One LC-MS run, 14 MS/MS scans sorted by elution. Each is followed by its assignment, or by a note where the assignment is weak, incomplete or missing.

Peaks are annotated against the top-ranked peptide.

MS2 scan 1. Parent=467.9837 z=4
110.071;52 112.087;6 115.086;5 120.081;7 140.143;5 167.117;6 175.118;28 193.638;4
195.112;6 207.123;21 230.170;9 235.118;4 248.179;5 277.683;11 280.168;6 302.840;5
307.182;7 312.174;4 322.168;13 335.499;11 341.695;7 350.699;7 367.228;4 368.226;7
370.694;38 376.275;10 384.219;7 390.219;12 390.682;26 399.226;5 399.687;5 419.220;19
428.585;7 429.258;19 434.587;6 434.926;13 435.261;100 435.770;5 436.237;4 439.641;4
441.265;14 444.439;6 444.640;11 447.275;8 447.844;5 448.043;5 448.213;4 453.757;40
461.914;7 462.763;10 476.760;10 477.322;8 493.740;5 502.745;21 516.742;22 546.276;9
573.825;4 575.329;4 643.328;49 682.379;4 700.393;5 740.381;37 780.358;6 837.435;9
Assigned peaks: y1 at 175.118, y2 at 312.174, y4 at 546.276, y5 at 643.328, y5^2 at 322.168, y6 at 740.381, y6^2 at 370.694, y7 at 837.435, y7^2 at 419.220, b1^2 at 193.638, b5^2 at 399.687, b6^2 at 448.213, b7^2 at 516.742, b4-H3PO4^2 at 307.182, b5-H3PO4 at 700.393, b5-H2O at 780.358, b5-H3PO4^2 at 350.699, b5-H2O^2 at 390.682, b6-H3PO4^2 at 399.226, int. PP-CO at 167.117, int. PP at 195.112, int. PH-CO at 207.123, int. PH at 235.118, Imm-H at 110.071, Imm-R-NH3 at 112.087, Imm-F at 120.081, whole tag at 230.170
Ranked matches:
#1 (tmt)-RS(ph)SASPHPPPFSHR (prob. 50%)
#2 (tmt)-RSS(ph)ASPHPPPFSHR (prob. 35%)
#3 (tmt)-RSSAS(ph)PHPPPFSHR (prob. 10%)
These differ only in where the modification sits.

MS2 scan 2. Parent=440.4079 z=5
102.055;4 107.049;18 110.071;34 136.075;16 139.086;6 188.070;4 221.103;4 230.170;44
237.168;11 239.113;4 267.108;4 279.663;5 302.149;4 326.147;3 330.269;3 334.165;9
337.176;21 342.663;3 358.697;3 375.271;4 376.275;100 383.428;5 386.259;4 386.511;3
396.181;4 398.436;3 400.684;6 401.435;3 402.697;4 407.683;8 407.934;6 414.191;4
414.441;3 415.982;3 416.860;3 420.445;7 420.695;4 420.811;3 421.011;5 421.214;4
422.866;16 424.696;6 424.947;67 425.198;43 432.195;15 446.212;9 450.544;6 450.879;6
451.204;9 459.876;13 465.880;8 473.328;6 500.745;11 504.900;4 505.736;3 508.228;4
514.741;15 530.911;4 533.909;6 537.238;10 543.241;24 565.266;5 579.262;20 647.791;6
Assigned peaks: y1 at 376.275, y2 at 473.328, y2^2 at 237.168, b3^2 at 279.663, b4^2 at 337.176, b5^2 at 402.697, b6^2 at 446.212, b7^2 at 514.741, b8^2 at 579.262, b8^3 at 386.511, b9^2 at 647.791, b9^3 at 432.195, b10^3 at 465.880, b7-H2O^2 at 505.736, precursor-H3PO4^5 at 420.811, int. HT-H2O at 221.103, int. HT at 239.113, int. HE at 267.108, Imm-E at 102.055, Imm-H at 110.071, Imm-Y at 136.075, whole tag at 230.170, precursor-H3PO4^5+i at 421.011, precursor-H3PO4^5+2i at 421.214
Ranked matches:
#1 (tmt)-GRDDMSHEHTYS(ph)PK(tmt) (prob. 60%)
#2 (tmt)-GRDDMSHEHTY(ph)SPK(tmt) (prob. 20%)
#3 (tmt)-GRDDMSHEHT(ph)YSPK(tmt) (prob. 20%)
These differ only in where the modification sits.

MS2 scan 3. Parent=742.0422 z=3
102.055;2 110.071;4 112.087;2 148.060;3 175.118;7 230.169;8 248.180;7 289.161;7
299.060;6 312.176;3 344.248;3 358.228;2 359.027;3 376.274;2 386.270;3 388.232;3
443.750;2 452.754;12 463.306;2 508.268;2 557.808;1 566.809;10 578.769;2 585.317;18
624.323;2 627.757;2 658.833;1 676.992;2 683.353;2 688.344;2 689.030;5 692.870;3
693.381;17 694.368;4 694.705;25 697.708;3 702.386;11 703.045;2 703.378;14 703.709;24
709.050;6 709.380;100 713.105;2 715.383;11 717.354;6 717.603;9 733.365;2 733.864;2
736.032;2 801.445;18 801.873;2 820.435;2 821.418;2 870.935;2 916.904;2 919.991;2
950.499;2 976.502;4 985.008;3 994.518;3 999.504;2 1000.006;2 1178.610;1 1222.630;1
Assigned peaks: y1 at 175.118, y2 at 289.161, y4^2 at 388.232, y5^2 at 452.754, y7^2 at 566.809, y8^2 at 624.323, b1 at 386.270, y5-H2O^2 at 443.750, y7-H2O^2 at 557.808, y9-H3PO4^2 at 658.833, y13-H3PO4^2 at 870.935, b7-H3PO4 at 994.518, b9-H3PO4 at 1222.630, precursor-H3PO4^3 at 709.380, precursor-H2O^3 at 736.032, Imm-E at 102.055, Imm-H at 110.071, Imm-R-NH3 at 112.087, whole tag at 230.169
Ranked matches:
#1 (tmt)-RHVSTS(ph)DIDEK(tmt)ENR (prob. 85%)
#2 (tmt)-RHVS(ph)TSDIDEK(tmt)ENR (prob. 10%)
These differ only in where the modification sits.
Formula: C83[13C]8H153N26[15N]2O34P | Calculated monoisotopic mass: 2223.1051 Da

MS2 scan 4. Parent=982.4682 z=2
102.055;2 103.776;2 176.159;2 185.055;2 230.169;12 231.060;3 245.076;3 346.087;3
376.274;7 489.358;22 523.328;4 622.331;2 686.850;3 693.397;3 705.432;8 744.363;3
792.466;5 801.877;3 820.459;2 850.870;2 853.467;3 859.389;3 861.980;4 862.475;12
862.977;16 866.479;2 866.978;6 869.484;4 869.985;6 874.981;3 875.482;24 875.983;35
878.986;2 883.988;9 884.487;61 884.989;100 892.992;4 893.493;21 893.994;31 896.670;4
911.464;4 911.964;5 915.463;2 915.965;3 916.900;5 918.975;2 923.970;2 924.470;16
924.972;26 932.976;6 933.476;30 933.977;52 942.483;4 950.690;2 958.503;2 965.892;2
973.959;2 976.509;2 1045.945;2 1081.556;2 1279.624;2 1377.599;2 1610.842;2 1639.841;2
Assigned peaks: y1 at 376.274, y2 at 489.358, y4 at 705.432, y5 at 820.459, b2 at 523.328, y7-H3PO4 at 976.509, b4-H3PO4 at 693.397, b5-H3PO4 at 792.466, b10-H3PO4 at 1377.599, precursor-H3PO4^2 at 933.476, precursor-NH3^2 at 973.959, whole tag at 230.169, precursor-H3PO4^2+i at 933.977
Ranked matches:
#1 (tmt)-HRTS(ph)VSS(ph)DTDLK(tmt) (prob. 40%)
#2 (tmt)-HRTS(ph)VS(ph)SDTDLK(tmt) (prob. 20%)
#3 (tmt)-HRT(ph)SVSS(ph)DTDLK(tmt) (prob. 20%)
#4 (tmt)-HRT(ph)SVS(ph)SDTDLK(tmt) (prob. 10%)
These differ only in where the modification sits.

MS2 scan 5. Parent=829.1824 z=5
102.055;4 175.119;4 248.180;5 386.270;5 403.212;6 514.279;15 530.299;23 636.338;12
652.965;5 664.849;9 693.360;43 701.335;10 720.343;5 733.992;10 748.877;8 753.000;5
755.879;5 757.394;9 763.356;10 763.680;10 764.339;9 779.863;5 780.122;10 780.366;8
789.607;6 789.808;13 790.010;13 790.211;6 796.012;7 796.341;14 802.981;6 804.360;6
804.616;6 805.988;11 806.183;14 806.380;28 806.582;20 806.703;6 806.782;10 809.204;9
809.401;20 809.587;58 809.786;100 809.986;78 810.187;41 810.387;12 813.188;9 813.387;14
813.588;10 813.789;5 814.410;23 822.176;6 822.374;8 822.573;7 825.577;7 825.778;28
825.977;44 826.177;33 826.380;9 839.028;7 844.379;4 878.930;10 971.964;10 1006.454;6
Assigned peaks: y1 at 175.119, y3 at 403.212, y7^2 at 530.299, y9^2 at 636.338, y10^2 at 664.849, y11^2 at 693.360, y12^2 at 757.394, y13^2 at 814.410, y14^2 at 878.930, y16^2 at 971.964, y26^3 at 1006.454, b1 at 386.270, b14^3 at 652.965, b17^3 at 733.992, b18^3 at 753.000, b19^3 at 796.012, b20^3 at 839.028, y12-NH3^2 at 748.877, b7-H3PO4^2 at 514.279, precursor-H3PO4^5 at 809.587, precursor-H2O^5 at 825.577, precursor-NH3^5 at 825.778, Imm-E at 102.055, b19^3+i at 796.341, precursor-H3PO4^5+i at 809.786, precursor-H3PO4^5+2i at 809.986, precursor-H3PO4^5+3i at 810.187, precursor-NH3^5+i at 825.977, precursor-NH3^5+2i at 826.177, precursor-NH3^5+3i at 826.380
Ranked matches:
#1 (tmt)-RPPYTNS(ph)QRGEMTEGGEGEENQGGPDQGNK(tmt)PMR (prob. 55%)
#2 (tmt)-RPPYT(ph)NSQRGEMTEGGEGEENQGGPDQGNK(tmt)PMR (prob. 25%)
#3 (tmt)-RPPYTNSQRGEMT(ph)EGGEGEENQGGPDQGNK(tmt)PMR (prob. 5%)
#4 something else (prob. 15%)
These differ only in where the modification sits.

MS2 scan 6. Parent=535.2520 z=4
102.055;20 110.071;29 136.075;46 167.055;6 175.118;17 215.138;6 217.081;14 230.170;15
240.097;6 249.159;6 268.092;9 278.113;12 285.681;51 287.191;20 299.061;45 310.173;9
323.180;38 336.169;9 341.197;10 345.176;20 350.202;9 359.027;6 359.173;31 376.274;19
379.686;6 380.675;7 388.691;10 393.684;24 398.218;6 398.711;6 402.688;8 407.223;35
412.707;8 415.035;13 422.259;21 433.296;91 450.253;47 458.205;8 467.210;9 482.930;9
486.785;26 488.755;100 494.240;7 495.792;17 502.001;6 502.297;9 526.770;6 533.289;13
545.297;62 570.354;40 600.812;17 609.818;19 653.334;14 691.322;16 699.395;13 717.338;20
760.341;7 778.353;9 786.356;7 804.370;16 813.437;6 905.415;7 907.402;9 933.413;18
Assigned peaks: y1 at 376.274, y2 at 433.296, y3 at 570.354, y3^2 at 285.681, y4 at 699.395, y4^2 at 350.202, y5 at 813.437, y5^2 at 407.223, y6^2 at 488.755, y7^2 at 545.297, y8^2 at 609.818, y9^2 at 653.334, b1 at 287.191, b2 at 450.253, y4-H2O^2 at 341.197, y5-H2O^2 at 398.218, y5-NH3^2 at 398.711, y8-H2O^2 at 600.812, b3-H3PO4 at 533.289, a2 at 422.259, int. SE at 217.081, int. YN at 278.113, Imm-E at 102.055, Imm-H at 110.071, Imm-Y at 136.075, whole tag at 230.170
Ranked matches:
#1 (tmt)-GYT(ph)SDSEIYNEHGK(tmt) (prob. 65%)
#2 (tmt)-GYTS(ph)DSEIYNEHGK(tmt) (prob. 30%)
These differ only in where the modification sits.

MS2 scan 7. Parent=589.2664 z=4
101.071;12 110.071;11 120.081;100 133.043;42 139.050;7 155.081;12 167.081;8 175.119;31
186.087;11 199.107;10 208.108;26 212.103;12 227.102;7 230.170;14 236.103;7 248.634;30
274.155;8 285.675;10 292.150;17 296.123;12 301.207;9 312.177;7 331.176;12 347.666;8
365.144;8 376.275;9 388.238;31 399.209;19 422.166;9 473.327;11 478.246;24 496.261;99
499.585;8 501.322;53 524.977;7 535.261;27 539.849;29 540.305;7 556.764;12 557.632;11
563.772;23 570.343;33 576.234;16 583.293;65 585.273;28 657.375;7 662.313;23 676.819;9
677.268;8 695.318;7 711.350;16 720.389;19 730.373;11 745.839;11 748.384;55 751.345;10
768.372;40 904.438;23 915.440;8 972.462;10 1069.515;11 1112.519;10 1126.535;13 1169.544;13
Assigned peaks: y1 at 175.119, y2 at 312.177, y3 at 399.209, y4 at 496.261, y4^2 at 248.634, y5 at 583.293, y5^2 at 292.150, y6 at 711.350, y7 at 768.372, y8 at 915.440, y9 at 972.462, y10 at 1069.515, y10^2 at 535.261, y11 at 1126.535, y11^2 at 563.772, y13^2 at 676.819, b1 at 301.207, b2 at 388.238, b3 at 501.322, b5 at 748.384, y4-H2O at 478.246, y6-NH3^2 at 347.666, y7-NH3 at 751.345, b4-H2O at 570.343, b5-H2O at 730.373, b7-H3PO4 at 904.438, a3 at 473.327, a5 at 720.389, int. GP at 155.081, int. GQ at 186.087, int. PE-CO at 199.107, int. GPG at 212.103, int. PE at 227.102, Imm-Q at 101.071, Imm-H at 110.071, Imm-F at 120.081, Imm-C(cam) at 133.043, whole tag at 230.170
Ranked matches:
#1 (tmt)-ASLSC(cam)SS(ph)PEGPGFGQSPSHR (prob. 75%)
#2 (tmt)-ASLS(ph)C(cam)SSPEGPGFGQSPSHR (prob. 15%)
#3 (tmt)-ASLSC(cam)S(ph)SPEGPGFGQSPSHR (prob. 5%)
These differ only in where the modification sits.

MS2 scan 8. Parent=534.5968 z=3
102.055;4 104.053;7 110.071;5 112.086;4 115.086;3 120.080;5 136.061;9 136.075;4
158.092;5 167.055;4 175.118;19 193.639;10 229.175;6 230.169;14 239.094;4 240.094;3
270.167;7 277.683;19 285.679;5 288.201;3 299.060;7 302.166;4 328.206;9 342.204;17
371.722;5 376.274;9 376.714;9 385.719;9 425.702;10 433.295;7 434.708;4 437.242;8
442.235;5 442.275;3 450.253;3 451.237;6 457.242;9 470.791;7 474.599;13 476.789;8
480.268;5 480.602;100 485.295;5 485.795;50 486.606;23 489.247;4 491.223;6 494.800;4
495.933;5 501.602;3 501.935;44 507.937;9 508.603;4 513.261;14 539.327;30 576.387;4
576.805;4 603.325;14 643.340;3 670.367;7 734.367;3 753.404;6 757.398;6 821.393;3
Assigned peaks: y1 at 175.118, y2 at 288.201, y5 at 603.325, y5^2 at 302.166, y6 at 734.367, y7 at 821.393, b1^2 at 193.639, b5^2 at 434.708, y1-NH3 at 158.092, y4-CH4SO at 442.275, y4-NH3 at 489.247, y5-CH4SO at 539.327, y5-CH4SO^2 at 270.167, y6-CH4SO at 670.367, y7-CH4SO at 757.398, b3-H3PO4^2 at 277.683, b4-H3PO4^2 at 342.204, b5-H3PO4^2 at 385.719, b5-H2O^2 at 425.702, b6-H3PO4^2 at 451.237, b6-H2O^2 at 491.223, precursor-H3PO4^3 at 501.935, precursor-CH4SO^3 at 513.261, Imm-E at 102.055, Imm-M at 104.053, Imm-R-NH3 at 112.086, whole tag at 230.169
Ranked matches:
#1 (tmt)-RVS(ph)ESMPAM(ox)LR (prob. 99%)
Formula: C60[13C]4H114N18[15N]O22PS2 | Calculated monoisotopic mass: 1600.7669 Da

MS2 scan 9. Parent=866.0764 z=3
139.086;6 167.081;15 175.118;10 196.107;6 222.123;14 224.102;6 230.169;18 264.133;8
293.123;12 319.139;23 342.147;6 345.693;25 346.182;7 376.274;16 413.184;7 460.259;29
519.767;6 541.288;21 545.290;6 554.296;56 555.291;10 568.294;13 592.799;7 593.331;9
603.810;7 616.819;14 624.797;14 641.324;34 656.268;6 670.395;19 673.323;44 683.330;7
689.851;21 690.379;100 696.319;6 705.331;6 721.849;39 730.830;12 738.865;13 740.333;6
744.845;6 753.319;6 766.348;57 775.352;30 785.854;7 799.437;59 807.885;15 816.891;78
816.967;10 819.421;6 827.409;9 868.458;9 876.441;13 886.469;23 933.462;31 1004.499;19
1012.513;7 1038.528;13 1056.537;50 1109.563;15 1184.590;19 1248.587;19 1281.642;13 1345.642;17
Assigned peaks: y1 at 376.274, y3 at 593.331, y4 at 690.379, y4^2 at 345.693, y5 at 819.421, y6 at 876.441, y7 at 933.462, y8 at 1004.499, y10 at 1248.587, y10^2 at 624.797, y11 at 1345.642, y11^2 at 673.323, y12^2 at 721.849, b2 at 460.259, b4 at 670.395, b5 at 799.437, b6 at 886.469, y10-CH4SO at 1184.590, y10-CH4SO^2 at 592.799, y11-CH4SO at 1281.642, y11-CH4SO^2 at 641.324, y12-CH4SO^2 at 689.851, b6-H2O at 868.458, b8-H3PO4 at 1056.537, int. PPM(ox) at 342.147, int. PPM(ox)A at 413.184, whole tag at 230.169
Ranked matches:
#1 (tmt)-TEPIESTS(ph)PPPM(ox)AGGEPGC(cam)K(tmt) (prob. 80%)
#2 (tmt)-TEPIEST(ph)SPPPM(ox)AGGEPGC(cam)K(tmt) (prob. 20%)
These differ only in where the modification sits.

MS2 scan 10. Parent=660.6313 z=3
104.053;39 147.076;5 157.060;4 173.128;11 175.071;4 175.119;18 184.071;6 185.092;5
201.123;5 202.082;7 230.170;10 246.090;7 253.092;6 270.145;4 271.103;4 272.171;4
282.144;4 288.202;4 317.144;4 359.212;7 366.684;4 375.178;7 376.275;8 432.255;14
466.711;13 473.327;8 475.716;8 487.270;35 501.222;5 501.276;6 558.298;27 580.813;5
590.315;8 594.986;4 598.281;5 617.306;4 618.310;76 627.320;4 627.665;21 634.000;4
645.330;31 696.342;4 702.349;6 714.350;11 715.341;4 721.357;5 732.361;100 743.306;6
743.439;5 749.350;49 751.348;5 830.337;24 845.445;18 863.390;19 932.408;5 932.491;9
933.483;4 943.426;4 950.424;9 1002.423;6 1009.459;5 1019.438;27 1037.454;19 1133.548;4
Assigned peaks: y1 at 175.119, y2 at 288.202, y4 at 432.255, y7 at 743.306, y8 at 830.337, y9 at 943.426, b1 at 359.212, b2 at 487.270, b3 at 618.310, b4 at 749.350, b5 at 863.390, b6 at 950.424, b7 at 1037.454, y5-H3PO4 at 501.276, y6-H3PO4 at 558.298, y7-H3PO4 at 645.330, y8-H3PO4 at 732.361, y8-H3PO4^2 at 366.684, y9-H3PO4 at 845.445, y12-H3PO4 at 1133.548, b6-H2O at 932.408, b7-H2O at 1019.438, a3 at 590.315, a4 at 721.357, a7 at 1009.459, int. SS-CO at 147.076, int. SS-H2O at 157.060, int. SI-CO at 173.128, int. SS at 175.071, int. NS-H2O at 184.071, int. SI at 201.123, int. NS at 202.082, int. MN at 246.090, Imm-M at 104.053, whole tag at 230.170
Ranked matches:
#1 (tmt)-EQMMNSSISSGS(ph)GSLR (prob. 95%)
Formula: C72[13C]4H132N22[15N]O32PS2 | Calculated monoisotopic mass: 1978.8692 Da

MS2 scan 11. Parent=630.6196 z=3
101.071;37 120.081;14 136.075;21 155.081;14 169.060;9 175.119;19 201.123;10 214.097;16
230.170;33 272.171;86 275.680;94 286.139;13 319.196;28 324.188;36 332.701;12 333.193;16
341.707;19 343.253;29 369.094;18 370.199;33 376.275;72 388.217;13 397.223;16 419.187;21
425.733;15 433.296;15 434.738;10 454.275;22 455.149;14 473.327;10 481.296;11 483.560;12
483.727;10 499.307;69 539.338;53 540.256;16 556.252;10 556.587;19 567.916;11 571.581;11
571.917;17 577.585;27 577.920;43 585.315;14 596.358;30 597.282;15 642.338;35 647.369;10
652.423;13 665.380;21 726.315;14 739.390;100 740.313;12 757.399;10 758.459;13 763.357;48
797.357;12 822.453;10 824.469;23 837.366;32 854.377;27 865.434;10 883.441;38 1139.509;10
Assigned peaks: y1 at 175.119, y2 at 272.171, y6 at 740.313, y7 at 837.366, y7^2 at 419.187, b1 at 343.253, b3 at 597.282, y4-H3PO4 at 454.275, y5-H3PO4 at 585.315, y6-H3PO4 at 642.338, y7-H3PO4 at 739.390, y7-H3PO4^2 at 370.199, y9-H3PO4 at 883.441, b3-H3PO4 at 499.307, b4-H3PO4 at 596.358, b5-H2O at 763.357, Imm-Q at 101.071, whole tag at 230.170
Ranked matches:
#1 (tmt)-LSS(ph)PSQGSPGMLS(ph)PR (prob. 75%)
#2 (tmt)-LS(ph)SPSQGSPGMLS(ph)PR (prob. 20%)
These differ only in where the modification sits.

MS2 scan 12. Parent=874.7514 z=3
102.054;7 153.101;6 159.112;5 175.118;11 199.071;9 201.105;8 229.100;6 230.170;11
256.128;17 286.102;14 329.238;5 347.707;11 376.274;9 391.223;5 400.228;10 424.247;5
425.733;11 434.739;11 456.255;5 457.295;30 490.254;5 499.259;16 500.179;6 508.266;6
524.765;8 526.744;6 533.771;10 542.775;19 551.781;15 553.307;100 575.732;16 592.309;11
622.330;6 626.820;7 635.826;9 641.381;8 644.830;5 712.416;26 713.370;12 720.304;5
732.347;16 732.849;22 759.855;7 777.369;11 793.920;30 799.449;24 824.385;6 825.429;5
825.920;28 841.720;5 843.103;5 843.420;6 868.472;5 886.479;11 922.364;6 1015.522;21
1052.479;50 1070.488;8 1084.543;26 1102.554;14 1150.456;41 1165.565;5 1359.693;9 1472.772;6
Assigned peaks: y1 at 175.118, y4 at 456.255, y5 at 553.307, y6 at 720.304, y8 at 922.364, y10 at 1150.456, y10^2 at 575.732, b1 at 329.238, b2 at 457.295, b4 at 641.381, b5 at 712.416, b6 at 799.449, b7 at 886.479, b8 at 1015.522, b9 at 1102.554, b12 at 1359.693, b13 at 1472.772, y6-H3PO4 at 622.330, y8-H3PO4 at 824.385, y10-H3PO4 at 1052.479, y10-H3PO4^2 at 526.744, y11-H3PO4 at 1165.565, b7-H2O at 868.472, b9-H2O at 1084.543, int. PM-CO at 201.105, int. PM at 229.100, int. PSA at 256.128, Imm-E at 102.054, whole tag at 230.170
Ranked matches:
#1 (tmt)-VQPSASSESVSALPMSDS(ph)PPPSR (prob. 99%)
Formula: C104[13C]4H178N28[15N]O42PS | Calculated monoisotopic mass: 2621.2247 Da

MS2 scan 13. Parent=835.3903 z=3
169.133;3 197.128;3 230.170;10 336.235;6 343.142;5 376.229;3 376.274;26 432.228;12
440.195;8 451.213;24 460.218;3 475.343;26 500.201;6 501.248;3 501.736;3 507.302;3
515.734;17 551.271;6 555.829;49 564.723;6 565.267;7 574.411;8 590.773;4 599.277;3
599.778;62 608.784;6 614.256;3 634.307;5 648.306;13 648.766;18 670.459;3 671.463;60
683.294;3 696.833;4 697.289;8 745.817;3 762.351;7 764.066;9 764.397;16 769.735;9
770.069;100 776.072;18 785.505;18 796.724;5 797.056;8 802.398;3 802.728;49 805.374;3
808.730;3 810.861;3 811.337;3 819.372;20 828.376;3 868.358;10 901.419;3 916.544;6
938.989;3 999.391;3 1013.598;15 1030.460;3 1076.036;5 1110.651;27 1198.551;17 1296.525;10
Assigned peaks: y1 at 376.274, y2 at 475.343, y3 at 574.411, y4 at 671.463, y4^2 at 336.235, y5 at 785.505, y6 at 916.544, y7 at 1013.598, y7^2 at 507.302, y8 at 1110.651, y8^2 at 555.829, b2 at 432.228, b6 at 999.391, b6^2 at 500.201, b7^2 at 564.723, b8^2 at 614.256, b3-H3PO4 at 501.248, b6-H3PO4 at 901.419, b6-H3PO4^2 at 451.213, b7-H3PO4 at 1030.460, b7-H3PO4^2 at 515.734, b8-H3PO4^2 at 565.267, b9-H3PO4 at 1296.525, b9-H3PO4^2 at 648.766, b10-H3PO4^2 at 697.289, b11-H3PO4^2 at 745.817, b12-H3PO4^2 at 811.337, b13-H3PO4^2 at 868.358, precursor-H3PO4^3 at 802.728, int. PV-CO at 169.133, int. PV at 197.128, int. PMN at 343.142, int. PPMN at 440.195, whole tag at 230.170
Ranked matches:
#1 (tmt)-SDS(ph)REDEVS(ph)PPMNPVVK(tmt) (prob. 90%)
#2 (tmt)-S(ph)DSREDEVS(ph)PPMNPVVK(tmt) (prob. 10%)
These differ only in where the modification sits.
Formula: C94[13C]8H170N24[15N]2O40P2S | Calculated monoisotopic mass: 2503.1473 Da

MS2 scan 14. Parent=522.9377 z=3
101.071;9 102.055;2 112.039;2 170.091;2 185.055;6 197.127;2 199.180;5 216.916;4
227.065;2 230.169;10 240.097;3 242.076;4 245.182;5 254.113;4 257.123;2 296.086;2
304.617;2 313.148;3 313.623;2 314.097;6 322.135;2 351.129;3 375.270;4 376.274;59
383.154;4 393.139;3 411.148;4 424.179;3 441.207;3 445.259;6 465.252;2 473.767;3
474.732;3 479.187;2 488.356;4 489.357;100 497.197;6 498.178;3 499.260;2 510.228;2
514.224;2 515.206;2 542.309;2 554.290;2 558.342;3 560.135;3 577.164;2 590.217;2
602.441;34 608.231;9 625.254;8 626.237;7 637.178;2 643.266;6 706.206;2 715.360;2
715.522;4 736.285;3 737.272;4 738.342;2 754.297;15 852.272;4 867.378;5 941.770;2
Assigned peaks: y1 at 376.274, y2 at 489.357, y2^2 at 245.182, y3 at 602.441, y4 at 715.522, b7 at 852.272, b2-H2O at 227.065, b3-H3PO4 at 314.097, b4-H3PO4 at 411.148, b5-H3PO4 at 498.178, b6-H3PO4 at 626.237, b6-H2O at 706.206, b7-H3PO4 at 754.297, b8-H3PO4 at 867.378, a1 at 102.055, int. QQ at 257.123, int. PSQ at 313.148, int. PSQQ at 441.207, int. PSQQL at 554.290, Imm-Q at 101.071, whole tag at 230.169
Ranked matches:
#1 (ac)-SDS(ph)PSQQLIIK(tmt) (prob. 55%)
#2 (ac)-S(ph)DSPSQQLIIK(tmt) (prob. 35%)
These differ only in where the modification sits.

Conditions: In terms of species, the sample is from Danio rerio. Liver lysis in 8 M urea, trypsin digestion, TMT labelling and pooling, high-pH reverse-phase fractionation into 6 fractions, IMAC phosphopeptide enrichment; nanoLC (EASY-nLC 1000) Q Exactive Plus DDA, HCD. Recorded for this sample: material: liver; extract: IMAC phosphopeptide enrichment; tmt mix: wild type and elovl6 knockout livers. Protease for the digest: trypsin. Instrument and fragmentation method: Q Exactive Plus, HCD.